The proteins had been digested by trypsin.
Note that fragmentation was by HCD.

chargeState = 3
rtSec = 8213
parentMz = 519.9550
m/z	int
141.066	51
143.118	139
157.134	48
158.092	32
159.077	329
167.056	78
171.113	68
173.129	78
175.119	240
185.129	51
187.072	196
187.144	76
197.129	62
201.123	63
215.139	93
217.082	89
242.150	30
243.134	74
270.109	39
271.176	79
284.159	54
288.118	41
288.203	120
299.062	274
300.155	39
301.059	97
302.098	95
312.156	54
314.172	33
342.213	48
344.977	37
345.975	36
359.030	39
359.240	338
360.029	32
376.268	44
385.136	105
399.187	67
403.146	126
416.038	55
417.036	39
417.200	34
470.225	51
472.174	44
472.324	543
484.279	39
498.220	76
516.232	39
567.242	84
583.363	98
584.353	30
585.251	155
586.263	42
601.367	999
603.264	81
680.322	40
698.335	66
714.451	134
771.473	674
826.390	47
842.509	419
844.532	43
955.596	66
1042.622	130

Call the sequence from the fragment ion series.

Since the precursor at m/z 519.9550 has charge 3+, its neutral mass is 1556.843 Da.

The y-ion series, read from the C-terminus, with a start of 19.018 (water plus a proton):
y1 175.119: +156.101 = R
y2 288.203: +113.084 = L/I
y3 359.240: +71.037 = A
y4 472.324: +113.084 = L/I
y5 601.367: +129.043 = E
y6 714.451: +113.084 = L/I
y7 771.473: +57.022 = G
y8 842.509: +71.036 = A
y9 955.596: +113.087 = L/I
y10 1042.622: +87.026 = S
From: last y ion; to: whole peptide (MH+); difference: 515.23 = a gap, not read here

With a proton (1.007) as the starting point, the b ladder from the N-terminus reads:
b ion 187.072: +186.065 = a gap consistent with W, or A + D, or E + G
b ion 302.098: +115.026 = D
b ion 403.146: +101.048 = T
b ion 516.232: +113.086 = L/I
b ion 603.264: +87.032 = S

Putting the steps together: [186.065 Da]DTLSLAGLELALR. This is not a full sequence. L stands for leucine or isoleucine, which have the same mass.

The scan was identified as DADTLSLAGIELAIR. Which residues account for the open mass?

DA accounts for the 186.065 gap (calc. 186.064).
Its calculated mass is 1556.841 Da, and the precursor gives 1556.843.

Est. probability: 99%
Explained peaks:
- y1, 175.12
- y2, 288.20
- y3, 359.24
- y4, 472.32
- y5, 601.37
- y6, 714.45
- y7, 771.47
- y8, 842.51
- y9, 955.60
- y10, 1042.62
- b2, 187.07
- b3, 302.10
- b4, 403.15
- b5, 516.23
- b6, 603.26
- y1-17, 158.09
- y2-17, 271.18
- y3-17, 342.21
- b4-18, 385.14
- b5-18, 498.22
- b6-18, 585.25
- b7-18, 698.34
- b9-18, 826.39
- a2, 159.08
- int. GI-28, 143.12
- int. LA-28, 157.13
- int. GI, 171.11
- int. LS-28, 173.13
- int. LA, 185.13
- int. TL-28, 187.14
- int. TL-18, 197.13
- int. LS, 201.12
- int. TL, 215.14
- int. DT, 217.08
- int. LAG, 242.15
- int. IE, 243.13
- int. ADT-18, 270.11
- int. ADT, 288.12
- int. GIE, 300.16
- int. ELA, 314.17
- int. DTLS, 417.20